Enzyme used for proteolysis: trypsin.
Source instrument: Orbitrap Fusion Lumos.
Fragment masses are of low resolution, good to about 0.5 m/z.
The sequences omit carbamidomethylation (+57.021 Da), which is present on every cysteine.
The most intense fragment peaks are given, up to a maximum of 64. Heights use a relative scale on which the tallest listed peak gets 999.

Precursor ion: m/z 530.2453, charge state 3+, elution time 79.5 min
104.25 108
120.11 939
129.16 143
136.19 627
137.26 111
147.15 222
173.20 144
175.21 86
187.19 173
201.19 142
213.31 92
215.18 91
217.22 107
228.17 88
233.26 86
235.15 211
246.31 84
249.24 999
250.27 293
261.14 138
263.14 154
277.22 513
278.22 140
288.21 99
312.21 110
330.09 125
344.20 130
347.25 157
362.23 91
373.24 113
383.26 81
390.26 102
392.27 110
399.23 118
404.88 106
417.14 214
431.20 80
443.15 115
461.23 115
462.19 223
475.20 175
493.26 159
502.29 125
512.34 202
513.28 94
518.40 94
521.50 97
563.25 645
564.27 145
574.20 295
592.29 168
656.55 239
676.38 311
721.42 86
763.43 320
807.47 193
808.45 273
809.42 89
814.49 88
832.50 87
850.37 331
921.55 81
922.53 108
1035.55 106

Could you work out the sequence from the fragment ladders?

Precursor record: m/z 530.2453 | charge 3+ | neutral mass 1587.714 Da.

Stepping through the y ions from the C-terminus, beginning from water plus a proton (19.018):
y1 147.15: +128.13 = K/Q
y3 347.25: +200.10 = a gap that fits A + E, or L/I + S, or T + V (order open)
y4 462.19: +114.94 = D
y5 563.25: +101.06 = T
y6 676.38: +113.13 = L/I
y7 763.43: +87.05 = S
y8 850.37: +86.94 = S
MH+ - last y ion: 738.35 = an open gap

b ladder as read from the N-terminus, with a proton (1.007) as the base:
b2 263.14: +262.13 = a gap that fits D + F, or D + M(+15.99), or M + M, or V + Y (order open)
b3 392.27: +129.13 = E
b4 493.26: +100.99 = T
b5 592.29: +99.03 = V

Given the precursor mass, the b ion at 592.29 and the y ion at 850.37 break bonds that are 147.07 apart: F

Together the steps give [gap 262.13]ETVFSSLTD[gap 200.10](K/Q), with each open stretch written as its mass. Mass does not tell L from I, so L stands for either.

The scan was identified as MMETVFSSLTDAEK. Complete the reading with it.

262.13: MM, 262.081 by calculation
200.10: AE, 200.080 by calculation
Its calculated mass is 1587.716 Da, and the precursor gives 1587.714.

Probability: 0.99
Explained peaks: 120.11 -> F immonium; 129.16 -> y1-H2O; 147.15 -> y1; 235.15 -> a2; 263.14 -> b2; 347.25 -> y3; 392.27 -> b3; 404.88 -> b7-H2O 2+; 462.19 -> y4; 475.20 -> b4-H2O; 493.26 -> b4; 563.25 -> y5; 592.29 -> b5; 676.38 -> y6; 763.43 -> y7; 850.37 -> y8